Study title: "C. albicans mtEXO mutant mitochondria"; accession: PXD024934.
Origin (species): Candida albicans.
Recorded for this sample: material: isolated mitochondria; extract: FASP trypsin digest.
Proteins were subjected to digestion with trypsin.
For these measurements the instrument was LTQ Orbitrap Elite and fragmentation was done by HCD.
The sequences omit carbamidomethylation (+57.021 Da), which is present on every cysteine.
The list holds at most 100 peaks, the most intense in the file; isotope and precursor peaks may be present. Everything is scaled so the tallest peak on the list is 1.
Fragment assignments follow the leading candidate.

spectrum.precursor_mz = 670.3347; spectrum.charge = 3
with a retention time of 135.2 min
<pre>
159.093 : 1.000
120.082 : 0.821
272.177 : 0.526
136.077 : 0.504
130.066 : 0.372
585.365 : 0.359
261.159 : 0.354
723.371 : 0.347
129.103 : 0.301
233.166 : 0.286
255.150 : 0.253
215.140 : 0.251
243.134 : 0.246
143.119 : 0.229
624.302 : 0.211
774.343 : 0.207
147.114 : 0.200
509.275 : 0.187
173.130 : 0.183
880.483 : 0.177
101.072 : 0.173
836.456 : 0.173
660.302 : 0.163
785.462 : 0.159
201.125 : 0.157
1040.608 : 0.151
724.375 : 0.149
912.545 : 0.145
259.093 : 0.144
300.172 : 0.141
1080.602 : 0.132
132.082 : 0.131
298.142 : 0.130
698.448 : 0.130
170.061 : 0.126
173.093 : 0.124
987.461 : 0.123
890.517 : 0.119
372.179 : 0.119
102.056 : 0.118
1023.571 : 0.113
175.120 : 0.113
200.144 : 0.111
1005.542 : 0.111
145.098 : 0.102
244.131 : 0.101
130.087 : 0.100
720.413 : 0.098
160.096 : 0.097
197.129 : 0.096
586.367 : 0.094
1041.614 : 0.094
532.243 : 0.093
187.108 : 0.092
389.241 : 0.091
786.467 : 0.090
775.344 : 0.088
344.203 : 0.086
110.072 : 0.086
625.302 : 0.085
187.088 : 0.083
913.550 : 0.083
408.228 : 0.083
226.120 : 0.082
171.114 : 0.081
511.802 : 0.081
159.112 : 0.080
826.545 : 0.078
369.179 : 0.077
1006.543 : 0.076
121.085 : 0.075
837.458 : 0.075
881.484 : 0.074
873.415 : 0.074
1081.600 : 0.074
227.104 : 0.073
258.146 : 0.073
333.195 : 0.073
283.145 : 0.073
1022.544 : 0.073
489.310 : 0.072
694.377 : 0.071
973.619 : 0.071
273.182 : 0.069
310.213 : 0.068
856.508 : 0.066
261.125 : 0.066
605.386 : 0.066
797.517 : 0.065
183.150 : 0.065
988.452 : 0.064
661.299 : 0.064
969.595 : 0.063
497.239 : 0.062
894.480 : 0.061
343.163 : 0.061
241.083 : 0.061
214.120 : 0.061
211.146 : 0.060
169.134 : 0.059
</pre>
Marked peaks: 147.114 [y1+ +K] | 261.159 [y2+ +N] | 408.228 [y3+ +F] | 509.275 [y4+ +T] | 624.302 [y5+ +D] | 723.371 [y6+ +V] | 836.456 [y7+ +L] | 1022.544 [y8+ +W] | 261.125 [b2+ +YP] | 532.243 [b5+ +EAA] | 660.302 [b6+ +Q] | 774.343 [b7+ +N] | 873.415 [b8+ +V] | 987.461 [b9+ +N] | 129.103 [y1-H2O+] | 130.087 [y1-NH3+] | 244.131 [y2-NH3+] | 298.142 [internal-PEA] | 369.179 [internal-PEAA] | 497.239 [internal-PEAAQ] | 101.072 [imm(Q)] | 102.056 [imm(E)] | 120.082 [imm(F)] | 136.077 [imm(Y)] | 159.093 [imm(W)] | 121.085 [imm(F) M+1] | 160.096 [imm(W) M+1] | 625.302 [y5+ M+1] | 724.375 [y6+ M+1] | 775.344 [b7+ M+1] | 837.458 [y7+ M+1]
Possible peptides: {"YPEAAQNVNWLVDTFNK": "99%"}
Calculated monoisotopic mass: 2007.9690 Da | Error: +6.6 ppm | Matched intensity: 43% | Backbone bonds with an ion: 13 of 16 | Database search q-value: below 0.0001 | Species: Candida albicans
Apparently also in the isolation window: WLQDVLPVLEK (2+), giving 300.172 [b2+] | 389.241 [y3+] | 585.365 [y5+] | 698.448 [y6+] | 797.517 [y7+] | 912.545 [y8+] | 1040.608 [y9+]